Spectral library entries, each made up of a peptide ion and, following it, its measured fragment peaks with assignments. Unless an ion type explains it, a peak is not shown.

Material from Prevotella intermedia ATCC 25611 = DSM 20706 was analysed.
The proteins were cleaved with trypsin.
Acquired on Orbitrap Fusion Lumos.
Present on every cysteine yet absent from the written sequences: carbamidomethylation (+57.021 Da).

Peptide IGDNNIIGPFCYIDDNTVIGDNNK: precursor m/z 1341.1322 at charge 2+
129.102	12	y1-H2O
229.093	20	NN internal
230.077	12	DN internal
261.155	12	y2
342.177	21	NNI internal
344.120	14	DNN internal
375.198	27	y3
400.182	14	b4
401.141	24	GDNN internal
405.159	13	PFC internal
486.231	22	a5
490.226	13	y4
497.199	87	b5-NH3
514.226	73	b5
547.247	100	y5
599.315	30	a6
610.283	60	b6-NH3
627.310	51	b6
643.306	12	y6-NH3
660.331	72	y6
723.369	12	b7-NH3
759.399	25	y7
860.447	20	y8
974.489	34	y9
1089.517	26	y10
1204.543	31	y11
1317.628	18	y12
1480.690	12	y13
1884.840	14	y16
1941.863	33	y17
How sure: 99%